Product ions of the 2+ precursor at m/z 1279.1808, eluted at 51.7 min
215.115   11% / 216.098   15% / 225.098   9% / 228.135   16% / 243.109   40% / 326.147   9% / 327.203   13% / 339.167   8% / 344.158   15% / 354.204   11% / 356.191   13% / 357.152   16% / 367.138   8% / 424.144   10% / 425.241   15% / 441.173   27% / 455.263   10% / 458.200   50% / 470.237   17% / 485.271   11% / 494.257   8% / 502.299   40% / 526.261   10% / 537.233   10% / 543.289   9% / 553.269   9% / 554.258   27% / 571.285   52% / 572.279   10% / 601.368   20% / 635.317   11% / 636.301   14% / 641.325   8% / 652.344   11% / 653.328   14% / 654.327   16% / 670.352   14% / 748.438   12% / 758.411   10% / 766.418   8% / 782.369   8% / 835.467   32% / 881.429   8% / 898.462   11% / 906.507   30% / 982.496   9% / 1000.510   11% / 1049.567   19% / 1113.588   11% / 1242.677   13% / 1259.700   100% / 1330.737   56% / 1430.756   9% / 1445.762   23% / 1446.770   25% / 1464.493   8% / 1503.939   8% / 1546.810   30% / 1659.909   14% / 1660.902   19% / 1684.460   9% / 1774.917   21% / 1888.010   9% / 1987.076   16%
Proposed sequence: TNQNIVLDLTDAPLE[Methyl]ASFVNQIK 0.90
Elemental formula: C113H185N29O38
Calculated mass: 2556.3435 Da
Precursor error: +1.4 ppm
Bond coverage: 17 of 22
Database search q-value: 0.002
From protein: Peptidase S8 and S53, subtilisin, kexin, sedolisin (Fjoh_2389, A5FHB0)
Position in protein: 52-74
Precursor neutral mass: 2556.347 Da
Residues the ladder does not order: T1-N2, P13-L14, N20-K23
Annotation:
NQ-CO internal: 215.115
b2: 216.098
NI internal: 228.135
NQ internal: 243.109
b3-H2O: 326.147
NIV internal: 327.203
b3: 344.158
PLE[Methyl] internal: 354.204
QNI internal: 356.191
NQN internal: 357.152
APLE[Methyl] internal: 425.241
b4-NH3: 441.173
QNIV internal: 455.263
b4: 458.200
NQNI internal: 470.237
y4-NH3: 485.271
y4: 502.299
a5: 543.289
b5-H2O: 553.269
b5-NH3: 554.258
b5: 571.285
y5: 601.368
b6-H2O: 652.344
b6-NH3: 653.328
b6: 670.352
y6: 748.438
b7-NH3: 766.418
y7: 835.467
b8-NH3: 881.429
b8: 898.462
y8: 906.507
y9: 1049.567
y11-NH3: 1242.677
y11: 1259.700
y12: 1330.737
y13: 1445.762
y13 isotope: 1446.770
y14: 1546.810
y15: 1659.909
y15 isotope: 1660.902
y16: 1774.917
y17: 1888.010
y18: 1987.076

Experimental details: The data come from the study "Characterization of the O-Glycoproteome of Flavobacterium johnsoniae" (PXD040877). Species of origin: Flavobacterium johnsoniae UW101. Sample conditions: strain: UW101; extract: SDS-PAGE gel bands, trypsin digest. The protein sample was treated with trypsin for digestion. Measured on Orbitrap Fusion Lumos.